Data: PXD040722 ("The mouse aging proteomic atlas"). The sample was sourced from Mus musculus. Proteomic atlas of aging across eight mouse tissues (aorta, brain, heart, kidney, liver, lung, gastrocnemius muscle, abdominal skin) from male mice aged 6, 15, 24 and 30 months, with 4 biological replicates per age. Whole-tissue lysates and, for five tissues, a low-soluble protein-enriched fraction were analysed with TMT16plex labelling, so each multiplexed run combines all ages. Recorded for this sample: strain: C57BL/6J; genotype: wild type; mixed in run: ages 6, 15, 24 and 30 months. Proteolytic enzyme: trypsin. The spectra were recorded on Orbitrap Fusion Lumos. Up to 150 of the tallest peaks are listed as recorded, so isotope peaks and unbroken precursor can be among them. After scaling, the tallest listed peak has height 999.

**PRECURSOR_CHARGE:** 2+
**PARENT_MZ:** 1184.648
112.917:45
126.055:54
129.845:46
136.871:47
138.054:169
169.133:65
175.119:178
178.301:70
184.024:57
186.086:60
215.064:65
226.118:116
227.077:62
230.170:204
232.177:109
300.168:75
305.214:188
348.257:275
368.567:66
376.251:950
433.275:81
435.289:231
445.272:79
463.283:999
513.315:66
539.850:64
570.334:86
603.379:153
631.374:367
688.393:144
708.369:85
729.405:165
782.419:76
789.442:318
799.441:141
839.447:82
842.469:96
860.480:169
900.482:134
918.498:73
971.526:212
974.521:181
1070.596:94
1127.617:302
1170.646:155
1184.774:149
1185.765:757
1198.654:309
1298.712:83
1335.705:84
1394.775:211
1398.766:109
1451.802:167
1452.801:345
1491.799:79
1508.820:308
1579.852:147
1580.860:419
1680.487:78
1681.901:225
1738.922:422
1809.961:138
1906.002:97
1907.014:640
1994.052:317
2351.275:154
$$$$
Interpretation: (+304.21)-ASPAGTAGGPVAGVATAGTGPVAAR (firm, 99%)
Modified residues: a TMTpro tag on the N-terminus | Chemical formula: C95[13C]7H171N29[15N]2O33 | Calculated mass: 2367.2831 Da | Bonds covered: 17 of 24 | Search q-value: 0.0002 | Protein: Transcription initiation factor TFIID subunit 10 (Taf10, Q8K0H5) | Measured neutral mass: 2367.281 Da | Order not fixed by the main ion series: P3-A4, P10-V11, A17-T19, P21-A24
Fragment assignments: 175.119 [y1+] | 513.315 [y5+] | 570.334 [y6+] | 799.441 [y9+] | 900.482 [y10+] | 971.526 [y11+] | 1070.596 [y12+] | 1127.617 [y13+] | 1198.654 [y14+] | 1394.775 [y16+] | 1451.802 [y17+] | 1508.820 [y18+] | 1579.852 [y19+] | 1906.002 [y23+] | 376.251 [b1+] | 463.283 [b2+] | 631.374 [b4+] | 688.393 [b5+] | 789.442 [b6+] | 860.480 [b7+] | 974.521 [b9+] | 1170.646 [b11+] | 1298.712 [b13+] | 300.168 [y3-NH3+] | 782.419 [y9-NH3+] | 1491.799 [y18-NH3+] | 445.272 [b2-H2O+] | 842.469 [b7-H2O+] | 348.257 [a1+] | 435.289 [a2+] | 603.379 [a4+] | 186.086 [internal-AGG] | 226.118 [internal-PAG] | 305.214 [intact tag]